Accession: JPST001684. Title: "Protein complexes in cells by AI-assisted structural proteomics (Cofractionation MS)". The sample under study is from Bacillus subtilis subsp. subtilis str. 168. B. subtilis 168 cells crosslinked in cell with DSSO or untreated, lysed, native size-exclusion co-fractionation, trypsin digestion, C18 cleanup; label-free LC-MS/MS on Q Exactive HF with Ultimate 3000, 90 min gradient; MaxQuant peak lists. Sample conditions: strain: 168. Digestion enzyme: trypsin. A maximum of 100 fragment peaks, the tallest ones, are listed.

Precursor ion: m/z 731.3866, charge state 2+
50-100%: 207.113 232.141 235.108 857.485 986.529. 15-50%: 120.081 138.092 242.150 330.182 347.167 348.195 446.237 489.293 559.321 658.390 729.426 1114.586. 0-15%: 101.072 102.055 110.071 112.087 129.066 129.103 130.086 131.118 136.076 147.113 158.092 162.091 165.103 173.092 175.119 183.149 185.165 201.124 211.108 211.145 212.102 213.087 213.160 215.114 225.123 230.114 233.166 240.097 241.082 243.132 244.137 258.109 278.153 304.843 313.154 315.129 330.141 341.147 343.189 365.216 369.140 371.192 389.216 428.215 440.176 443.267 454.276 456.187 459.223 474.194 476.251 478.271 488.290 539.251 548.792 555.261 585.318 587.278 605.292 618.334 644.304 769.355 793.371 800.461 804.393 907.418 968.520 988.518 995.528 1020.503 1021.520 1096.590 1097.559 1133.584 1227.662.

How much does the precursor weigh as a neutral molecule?
1460.759 Da. Working: subtract the proton mass 1.00728 from the m/z, then multiply by 2.

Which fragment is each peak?
175.119 y1 +R, 232.141 y2 +G, 347.167 y3 +N[+0.9840], 446.237 y4 +V, 559.321 y5 +I, 658.390 y6 +V, 729.426 y7 +A, 365.216 y7 2+, 800.461 y8 +A, 857.485 y9 +G, 986.529 y10 +E, 1114.586 y11 +Q, 1227.662 y12 +L, 235.108 b2 +SF, 348.195 b3 +L, 476.251 b4 +Q, 605.292 b5 +E, 804.393 b8 +GAA, 158.092 y1-NH3, 215.114 y2-NH3, 330.141 y3-NH3, 968.520 y10-H2O, 1097.559 y11-NH3, 548.792 y11-H2O 2+, 330.182 b3-H2O, 459.223 b4-NH3, 587.278 b5-H2O, 644.304 b6-H2O, 207.113 a2, 129.066 internal-GA, 185.165 internal-VI-CO, 213.160 internal-VI, 230.114 internal-QE-CO, 240.097 internal-QE-H2O, 242.150 internal-LQ, 258.109 internal-QE, 315.129 internal-QEG, 371.192 internal-LQE, 389.216 internal-FLQ, 428.215 internal-LQEG, 101.072 Imm-Q, 102.055 Imm-E, 112.087 Imm-R-NH3, 120.081 Imm-F

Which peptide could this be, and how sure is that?
SFLQEGAAVIVN[+0.9840]GR
Est. probability: 99%
Also possible: -

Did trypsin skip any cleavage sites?
No site was missed.

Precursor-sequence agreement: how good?
Compared with the calculated m/z (731.3884), the error amounts to -2.5 ppm.

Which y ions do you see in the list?
y1, y2, y3, y4, y5, y6, y7, y8, y9, y10, y11 and y12.

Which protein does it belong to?
Uncharacterized oxidoreductase YvrD (yvrD, O34782), residues 26 to 39.